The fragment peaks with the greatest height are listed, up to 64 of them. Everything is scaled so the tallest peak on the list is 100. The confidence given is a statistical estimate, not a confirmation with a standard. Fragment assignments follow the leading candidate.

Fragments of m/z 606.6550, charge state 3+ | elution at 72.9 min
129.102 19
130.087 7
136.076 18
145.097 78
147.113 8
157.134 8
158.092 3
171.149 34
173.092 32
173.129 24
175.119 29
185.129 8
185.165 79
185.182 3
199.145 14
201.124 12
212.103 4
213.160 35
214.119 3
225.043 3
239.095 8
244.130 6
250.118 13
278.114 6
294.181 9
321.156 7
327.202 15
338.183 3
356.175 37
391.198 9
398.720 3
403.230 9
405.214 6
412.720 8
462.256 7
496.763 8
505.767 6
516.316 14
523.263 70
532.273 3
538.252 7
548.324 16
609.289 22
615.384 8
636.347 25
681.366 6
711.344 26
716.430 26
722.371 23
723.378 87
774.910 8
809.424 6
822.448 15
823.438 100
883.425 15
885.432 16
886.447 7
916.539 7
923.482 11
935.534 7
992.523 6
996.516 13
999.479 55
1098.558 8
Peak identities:
175.119	y(1) +R
338.183	y(2) +Y
523.263	y(4) +GQ
636.347	y(5) +L
723.378	y(6) +S
822.448	y(7) +V
935.534	y(8) +I
774.910	y(13)(2+)
823.438	y(14)(2+) +P
173.092	b(2) +TA
883.425	b(8)
996.516	b(9) +I
158.092	y(1)-NH3
321.156	y(2)-NH3
145.097	a(2)
173.129	int(SL-CO)
201.124	int(SL)
212.103	int(PN)
711.344	int(PNLRDD)
136.076	Y immonium
Shortlist:
1. TAPNLRDDIVSLGQYR | near certain, 99%
Chemical formula: C78H128N24O26 | Calculated monoisotopic mass: 1816.9432 Da | Precursor error: +0.0 ppm | Intensity explained: 48% | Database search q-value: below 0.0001 | From protein: Homogentisate 1,2-dioxygenase (Pden_0913, A1B0I0) | Location: 99-114 | Residues whose order the peaks leave open: T1-A2, N4-D8, G13-Q14
Likely also present: IVNYLADEFK, charge 2, m/z 606.32; its peaks: y(1) 147.113, b(2) 213.160, y(2) 294.181, b(3) 327.202, y(4) 538.252, y(5) 609.289, y(6) 722.371, y(7) 885.432, y(8) 999.479

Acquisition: The biological material was derived from Paracoccus denitrificans PD1222. The sample: strain: PD1222; material: cells; time: mid-exponential phase; extract: SDS lysate, tryptic peptides (SP3). Proteolysis was carried out with trypsin. Which instrument? Q Exactive.